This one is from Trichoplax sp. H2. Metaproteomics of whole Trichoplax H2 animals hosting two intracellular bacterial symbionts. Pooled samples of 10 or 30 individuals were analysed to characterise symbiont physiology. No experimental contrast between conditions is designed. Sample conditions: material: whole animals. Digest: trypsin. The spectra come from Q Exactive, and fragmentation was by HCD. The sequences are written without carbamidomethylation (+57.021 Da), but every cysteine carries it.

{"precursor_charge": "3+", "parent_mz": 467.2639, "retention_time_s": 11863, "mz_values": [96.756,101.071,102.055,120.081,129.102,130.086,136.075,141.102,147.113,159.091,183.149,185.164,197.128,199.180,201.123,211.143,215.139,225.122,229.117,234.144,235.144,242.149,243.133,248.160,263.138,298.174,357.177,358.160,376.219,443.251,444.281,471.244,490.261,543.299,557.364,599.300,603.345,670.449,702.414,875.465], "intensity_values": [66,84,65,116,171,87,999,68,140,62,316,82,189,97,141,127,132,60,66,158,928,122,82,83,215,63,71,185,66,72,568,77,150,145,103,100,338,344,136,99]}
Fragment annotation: imm Q 101.071 | imm E 102.055 | y(1)-H2O 129.102 | y(1)-NH3 130.086 | y(1) 147.113 | a(2) 215.139 | b(2)-H2O 225.122 | b(2) 243.133 | y(2) 248.160 | internal-DLQ 357.177 | b(3) 358.160 | y(3) 376.219 | a(4) 443.251 | b(4) 471.244 | y(4) 490.261 | b(5) 599.300 | y(5) 603.345 | y(6) 702.414
Possible sequences:
  IEDLQVVLNQTK, probability 99%
Mods: none; Elemental formula: C61H106N16O21; Mass error: -1.4 ppm; Explained intensity: 29%; Cleavages seen: 10 of 11; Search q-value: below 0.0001; Residues the ladder does not order: I1-E2